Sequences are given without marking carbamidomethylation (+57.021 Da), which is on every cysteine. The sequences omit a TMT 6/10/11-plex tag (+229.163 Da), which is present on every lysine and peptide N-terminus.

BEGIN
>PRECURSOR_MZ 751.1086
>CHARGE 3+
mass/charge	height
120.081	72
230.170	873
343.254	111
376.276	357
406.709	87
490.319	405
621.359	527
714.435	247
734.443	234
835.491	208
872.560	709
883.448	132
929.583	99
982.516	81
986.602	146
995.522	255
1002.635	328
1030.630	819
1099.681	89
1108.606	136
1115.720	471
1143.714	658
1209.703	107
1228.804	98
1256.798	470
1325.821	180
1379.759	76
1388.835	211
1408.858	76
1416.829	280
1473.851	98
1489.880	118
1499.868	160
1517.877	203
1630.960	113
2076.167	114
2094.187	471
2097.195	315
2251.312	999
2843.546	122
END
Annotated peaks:
230.170: intact tag
376.276: y(1)
490.319: y(2)
621.359: y(3)
734.443: y(4)
835.491: y(5)
872.560: b(4)
929.583: b(5)
995.522: y(6)
1002.635: a(6)
1030.630: b(6)
1108.606: y(7)
1115.720: a(7)
1143.714: b(7)
1228.804: a(8)
1256.798: b(8)
1379.759: y(10)
1388.835: a(9)
1416.829: b(9)
1489.880: a(10)
1499.868: b(10)-H2O
1517.877: b(10)
1630.960: b(11)
2251.312: p
Matches:
#1 GLKDGTILCTLMNK [confident]
Modifications: only the fixed ones
Calculated mass: 2250.3048 Da
Mass error: -0.4 ppm
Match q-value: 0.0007
From protein: Calponin-2 (CNN2, Q99439)
Residues the ladder does not order: G1-D4

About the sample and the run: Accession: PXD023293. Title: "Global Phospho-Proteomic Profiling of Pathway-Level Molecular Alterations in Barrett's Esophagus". Organism of origin: Homo sapiens. Recorded for this sample: material: esophageal biopsy; multiplexed: Barrett's esophagus, paired adjacent normal and non-Barrett's control biopsies. For digestion, trypsin was used. MS instrument: Q Exactive HF-X. Charge deconvolution was applied to those fragments whose charge was readable.